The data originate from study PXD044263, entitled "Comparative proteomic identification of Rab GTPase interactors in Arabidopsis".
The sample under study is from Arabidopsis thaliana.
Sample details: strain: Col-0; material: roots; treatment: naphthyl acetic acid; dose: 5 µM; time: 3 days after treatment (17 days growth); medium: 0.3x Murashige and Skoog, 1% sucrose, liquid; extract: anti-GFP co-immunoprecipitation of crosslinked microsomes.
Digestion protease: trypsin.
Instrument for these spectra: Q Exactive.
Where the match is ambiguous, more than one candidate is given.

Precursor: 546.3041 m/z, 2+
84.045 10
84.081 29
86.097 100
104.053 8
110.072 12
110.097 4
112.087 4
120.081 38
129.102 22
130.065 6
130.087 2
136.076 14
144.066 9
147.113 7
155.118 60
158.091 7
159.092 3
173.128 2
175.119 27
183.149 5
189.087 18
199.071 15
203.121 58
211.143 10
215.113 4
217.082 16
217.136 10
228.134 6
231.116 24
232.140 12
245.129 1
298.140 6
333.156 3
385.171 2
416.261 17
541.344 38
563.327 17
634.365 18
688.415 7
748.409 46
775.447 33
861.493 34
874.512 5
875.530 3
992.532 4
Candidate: VMINAFAIGR
ID confidence: 99%
Mods: none | Monoisotopic mass: 1090.5957 Da | Error: -1.9 ppm | Bonds covered: 8 of 9 | Measured neutral mass: 1090.594 Da
Assignments: 175.12 = y1, 232.14 = y2, 416.26 = y4, 563.33 = y5, 634.37 = y6, 748.41 = y7, 861.49 = y8, 992.53 = y9, 231.12 = b2, 158.09 = y1-NH3, 215.11 = y2-NH3, 203.12 = a2, 228.13 = IN internal, 333.16 = NAF internal, 86.10 = imm(L/I), 104.05 = imm(M), 112.09 = imm(R-NH3), 120.08 = imm(F)